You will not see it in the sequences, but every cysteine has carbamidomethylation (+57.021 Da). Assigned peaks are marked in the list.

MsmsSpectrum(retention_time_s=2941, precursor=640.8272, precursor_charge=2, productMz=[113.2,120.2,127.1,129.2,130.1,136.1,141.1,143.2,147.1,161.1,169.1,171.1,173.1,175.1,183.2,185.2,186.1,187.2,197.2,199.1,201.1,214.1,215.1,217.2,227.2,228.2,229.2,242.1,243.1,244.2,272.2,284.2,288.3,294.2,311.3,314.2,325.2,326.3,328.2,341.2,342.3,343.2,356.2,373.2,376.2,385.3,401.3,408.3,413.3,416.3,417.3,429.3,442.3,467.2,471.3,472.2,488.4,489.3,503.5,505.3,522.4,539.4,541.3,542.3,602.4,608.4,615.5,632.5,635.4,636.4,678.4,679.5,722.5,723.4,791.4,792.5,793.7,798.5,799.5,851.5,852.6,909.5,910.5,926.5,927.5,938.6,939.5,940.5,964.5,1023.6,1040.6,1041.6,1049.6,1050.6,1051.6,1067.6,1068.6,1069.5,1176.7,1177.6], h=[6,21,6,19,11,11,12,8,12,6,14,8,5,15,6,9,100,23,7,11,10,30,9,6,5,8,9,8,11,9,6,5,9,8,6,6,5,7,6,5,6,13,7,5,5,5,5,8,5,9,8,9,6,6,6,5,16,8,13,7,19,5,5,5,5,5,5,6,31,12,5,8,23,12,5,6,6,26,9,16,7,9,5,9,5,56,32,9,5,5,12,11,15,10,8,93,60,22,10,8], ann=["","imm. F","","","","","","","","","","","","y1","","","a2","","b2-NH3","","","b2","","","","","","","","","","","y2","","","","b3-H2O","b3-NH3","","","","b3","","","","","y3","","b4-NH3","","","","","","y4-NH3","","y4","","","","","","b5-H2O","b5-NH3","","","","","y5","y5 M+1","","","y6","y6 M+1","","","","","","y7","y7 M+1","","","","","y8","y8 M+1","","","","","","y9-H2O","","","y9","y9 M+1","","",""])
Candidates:
- NVESESFSLLR, probability 99%
Mods: none
Molecular formula: C55H89N15O20
Calculated monoisotopic mass: 1279.6408 Da
Error: -0.8 ppm
Explained intensity: 49%
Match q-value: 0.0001
Neutral mass: 1279.640 Da
Order not fixed by the main ion series: N1-V2

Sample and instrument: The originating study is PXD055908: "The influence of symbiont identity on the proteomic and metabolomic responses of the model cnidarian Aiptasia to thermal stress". The sample analysed here came from Exaiptasia diaphana. Sample conditions: material: host tissue fraction (symbionts removed). Digestion: trypsin. Spectra were recorded on Orbitrap Fusion Lumos using HCD fragmentation. Expect fragment mass errors of up to 0.5 m/z.